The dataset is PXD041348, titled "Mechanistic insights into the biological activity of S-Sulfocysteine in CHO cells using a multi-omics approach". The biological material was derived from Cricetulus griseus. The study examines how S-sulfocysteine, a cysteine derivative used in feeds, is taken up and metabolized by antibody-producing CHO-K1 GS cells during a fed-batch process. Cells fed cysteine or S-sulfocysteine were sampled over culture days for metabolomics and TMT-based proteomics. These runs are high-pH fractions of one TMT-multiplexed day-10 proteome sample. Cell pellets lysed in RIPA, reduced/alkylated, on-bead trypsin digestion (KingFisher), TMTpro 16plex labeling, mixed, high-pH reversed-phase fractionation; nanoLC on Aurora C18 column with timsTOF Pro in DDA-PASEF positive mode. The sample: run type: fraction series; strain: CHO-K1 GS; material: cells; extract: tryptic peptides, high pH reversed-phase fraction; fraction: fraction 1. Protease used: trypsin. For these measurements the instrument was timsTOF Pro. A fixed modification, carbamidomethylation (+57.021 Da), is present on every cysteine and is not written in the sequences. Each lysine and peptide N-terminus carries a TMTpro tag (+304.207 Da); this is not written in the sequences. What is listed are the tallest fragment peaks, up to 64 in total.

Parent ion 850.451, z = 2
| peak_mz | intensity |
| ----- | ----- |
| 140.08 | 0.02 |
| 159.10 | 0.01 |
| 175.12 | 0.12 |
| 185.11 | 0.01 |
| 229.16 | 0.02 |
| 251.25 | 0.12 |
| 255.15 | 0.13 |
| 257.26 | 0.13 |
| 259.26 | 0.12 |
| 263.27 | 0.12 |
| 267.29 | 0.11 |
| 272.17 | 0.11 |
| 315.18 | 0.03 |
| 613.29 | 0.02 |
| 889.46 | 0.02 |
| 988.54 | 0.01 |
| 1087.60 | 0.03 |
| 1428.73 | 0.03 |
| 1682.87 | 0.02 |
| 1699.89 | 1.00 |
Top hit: NVENQVVPEDPR
Confidence in the match: 90%
Could also be: n/a
Formula: C66[13C]7H119N19[15N]2O25 | Calculated monoisotopic mass: 1698.8862 Da | Intensity explained: 61% | Backbone bonds with an ion: 5 of 11 | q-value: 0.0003 | Residues whose order the peaks leave open: N1-Q5, P8-D10
Labelled peaks: y_1 (175.12), y_2 (272.17), y_5 (613.29), b_5 (889.46), b_6 (988.54), b_7 (1087.60), b_10 (1428.73), p (1699.89)